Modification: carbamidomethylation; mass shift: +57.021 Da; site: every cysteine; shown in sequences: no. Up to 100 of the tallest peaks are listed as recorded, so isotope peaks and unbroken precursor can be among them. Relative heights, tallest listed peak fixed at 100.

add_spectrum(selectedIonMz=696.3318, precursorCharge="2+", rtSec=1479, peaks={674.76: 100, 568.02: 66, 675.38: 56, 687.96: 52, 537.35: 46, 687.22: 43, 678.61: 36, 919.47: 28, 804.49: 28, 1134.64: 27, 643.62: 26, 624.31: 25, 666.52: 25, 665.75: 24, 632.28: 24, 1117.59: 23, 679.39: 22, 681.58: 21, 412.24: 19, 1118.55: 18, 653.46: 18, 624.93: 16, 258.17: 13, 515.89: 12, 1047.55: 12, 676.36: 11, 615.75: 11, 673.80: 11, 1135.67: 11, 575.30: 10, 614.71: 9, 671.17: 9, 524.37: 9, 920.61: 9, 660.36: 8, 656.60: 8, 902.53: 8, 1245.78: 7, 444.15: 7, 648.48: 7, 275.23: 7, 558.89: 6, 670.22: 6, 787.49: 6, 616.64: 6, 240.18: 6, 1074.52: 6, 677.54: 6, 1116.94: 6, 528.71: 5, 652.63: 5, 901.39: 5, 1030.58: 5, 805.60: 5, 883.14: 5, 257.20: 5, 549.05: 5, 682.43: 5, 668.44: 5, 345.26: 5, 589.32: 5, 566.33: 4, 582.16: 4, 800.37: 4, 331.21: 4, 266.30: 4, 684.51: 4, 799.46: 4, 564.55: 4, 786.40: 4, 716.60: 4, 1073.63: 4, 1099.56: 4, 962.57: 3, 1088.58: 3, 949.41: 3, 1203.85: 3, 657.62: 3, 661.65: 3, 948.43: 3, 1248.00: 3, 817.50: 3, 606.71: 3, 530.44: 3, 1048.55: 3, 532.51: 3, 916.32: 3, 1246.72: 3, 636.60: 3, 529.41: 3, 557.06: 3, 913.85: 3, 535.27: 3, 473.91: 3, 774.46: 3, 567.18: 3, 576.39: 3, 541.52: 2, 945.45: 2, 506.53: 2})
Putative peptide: [Carbamyl]-TISQDQTYHQK
How sure: 85%
Calculated monoisotopic mass: 1390.6477 Da | Mass error: +1.0 ppm | Cleavages seen: 9 of 10 | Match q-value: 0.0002 | Organism: Bacillus subtilis | Observed mass: 1390.649 Da
Marked peaks:
240.18 → b2-H2O+
257.20 → y2-H2O+
258.17 → b2+
275.23 → y2+
345.26 → b3+
412.24 → y3+
524.37 → y8++
568.02 → y9++
575.30 → y4+
576.39 → y4+ isotope
624.31 → y10++
676.36 → y5+
677.54 → y5+ isotope
687.22 → precursor-H2O++
786.40 → y6-H2O+
787.49 → y6-NH3+
799.46 → b7-H2O+
800.37 → b7-NH3+
804.49 → y6+
805.60 → y6+ isotope
817.50 → b7+
901.39 → y7-H2O+
902.53 → y7-NH3+
919.47 → y7+
920.61 → y7+ isotope
962.57 → b8-H2O+
1030.58 → y8-NH3+
1047.55 → y8+
1048.55 → y8+ isotope
1099.56 → b9-H2O+
1117.59 → b9+
1118.55 → b9+ isotope
1134.64 → y9+
1135.67 → y9+ isotope

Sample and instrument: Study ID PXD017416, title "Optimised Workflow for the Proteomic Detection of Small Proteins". Species sampled: Bacillus subtilis subsp. subtilis str. 168. Proteins were cut into peptides with trypsin. The experiment used CID for fragmentation. Fragment m/z values are accurate only to about 0.5.